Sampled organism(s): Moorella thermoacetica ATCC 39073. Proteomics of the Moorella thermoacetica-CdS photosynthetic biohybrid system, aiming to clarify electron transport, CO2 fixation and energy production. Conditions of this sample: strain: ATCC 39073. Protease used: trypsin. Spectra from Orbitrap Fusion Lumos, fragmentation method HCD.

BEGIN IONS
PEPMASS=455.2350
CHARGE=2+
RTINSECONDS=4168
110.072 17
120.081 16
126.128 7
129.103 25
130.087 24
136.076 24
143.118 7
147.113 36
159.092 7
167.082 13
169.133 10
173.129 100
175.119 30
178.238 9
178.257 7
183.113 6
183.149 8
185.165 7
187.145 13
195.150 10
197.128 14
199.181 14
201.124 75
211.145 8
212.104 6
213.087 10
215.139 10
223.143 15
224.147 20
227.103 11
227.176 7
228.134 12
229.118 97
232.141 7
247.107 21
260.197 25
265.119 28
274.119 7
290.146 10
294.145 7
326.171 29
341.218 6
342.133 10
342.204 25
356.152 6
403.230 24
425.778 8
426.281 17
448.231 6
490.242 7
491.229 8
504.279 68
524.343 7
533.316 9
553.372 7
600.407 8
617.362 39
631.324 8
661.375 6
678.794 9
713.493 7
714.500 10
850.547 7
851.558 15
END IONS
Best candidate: EYLTLDR
Confidence: probable, 90%
Formula: C40H64N10O14
Share of listed intensity explained: 20%
Bonds covered: 5 of 6
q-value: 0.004
Specificity: one end was not made by the enzyme
Stretches of unproven order: E1-Y2
Labelled peaks: 136.076: Imm-Y, 175.119: y1+, 265.119: a2+, 290.146: y2+, 403.230: y3+, 504.279: y4+, 617.362: y5+